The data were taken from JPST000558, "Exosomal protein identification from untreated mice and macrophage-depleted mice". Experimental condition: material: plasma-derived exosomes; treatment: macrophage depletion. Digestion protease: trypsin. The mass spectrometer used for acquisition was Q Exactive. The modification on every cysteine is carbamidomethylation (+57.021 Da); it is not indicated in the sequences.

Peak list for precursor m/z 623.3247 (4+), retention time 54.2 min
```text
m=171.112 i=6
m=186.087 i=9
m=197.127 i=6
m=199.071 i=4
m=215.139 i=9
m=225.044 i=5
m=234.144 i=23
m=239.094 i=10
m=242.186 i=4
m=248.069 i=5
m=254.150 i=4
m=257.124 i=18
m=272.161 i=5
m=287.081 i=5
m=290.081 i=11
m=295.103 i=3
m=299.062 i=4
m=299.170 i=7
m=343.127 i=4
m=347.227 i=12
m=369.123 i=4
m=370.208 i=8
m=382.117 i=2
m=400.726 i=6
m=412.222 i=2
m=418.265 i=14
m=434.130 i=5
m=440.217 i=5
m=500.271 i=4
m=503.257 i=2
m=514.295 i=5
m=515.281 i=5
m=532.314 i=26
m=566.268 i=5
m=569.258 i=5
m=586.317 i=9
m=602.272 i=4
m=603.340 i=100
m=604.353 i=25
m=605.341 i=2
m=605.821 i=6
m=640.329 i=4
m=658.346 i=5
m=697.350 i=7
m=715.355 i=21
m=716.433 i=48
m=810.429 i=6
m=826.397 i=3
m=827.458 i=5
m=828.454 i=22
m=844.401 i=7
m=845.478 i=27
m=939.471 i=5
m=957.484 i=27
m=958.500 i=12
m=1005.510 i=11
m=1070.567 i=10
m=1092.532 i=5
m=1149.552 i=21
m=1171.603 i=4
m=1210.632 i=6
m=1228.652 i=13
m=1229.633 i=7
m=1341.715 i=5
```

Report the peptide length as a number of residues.
Number of residues: 24.

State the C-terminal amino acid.
That is lysine (K).

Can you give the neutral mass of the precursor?
With 1.00728 as the proton mass, (m/z − 1.00728) × 4 = 2489.270 Da.

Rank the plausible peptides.
1) IKEEGTGIELTGIGSCEIANALSK (high)

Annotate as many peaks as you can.
234.144 -> y2, 347.227 -> y3, 418.265 -> y4, 532.314 -> y5, 603.340 -> y6, 716.433 -> y7, 845.478 -> y8, 1005.510 -> y9, 503.257 -> y9^2, 1092.532 -> y10, 1149.552 -> y11, 242.186 -> b2, 500.271 -> b4, 658.346 -> b6, 715.355 -> b7, 828.454 -> b8, 957.484 -> b9, 1070.567 -> b10, 1171.603 -> b11, 586.317 -> b11^2, 1228.652 -> b12, 1341.715 -> b13, 514.295 -> y5-18, 515.281 -> y5-17, 827.458 -> y8-18, 566.268 -> y11-18^2, 958.500 -> y19-18^2, 640.329 -> b6-18, 697.350 -> b7-18, 810.429 -> b8-18, 939.471 -> b9-18, 1210.632 -> b12-18, 605.821 -> b12-18^2, 171.112 -> internal GI, 186.087 -> internal AN, 197.127 -> internal LT-18, 215.139 -> internal LT, 248.069 -> internal SC, 254.150 -> internal TGI-18, 257.124 -> internal ANA, 272.161 -> internal TGI, 290.081 -> internal CE, 299.170 -> internal IAN, 370.208 -> internal IANA, 434.130 -> internal GSCE

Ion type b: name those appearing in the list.
b2, b4, b6, b7, b8, b9, b10, b11, b12 and b13.

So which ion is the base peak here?
The identity of the m/z 603.340 peak is y6: the last 6 residues (ANALSK), charge 1+.

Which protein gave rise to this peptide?
Pregnancy zone protein (Pzp, Q61838), residues 325 to 348.

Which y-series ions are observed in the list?
y2, y3, y4, y5, y6, y7, y8, y9, y10 and y11.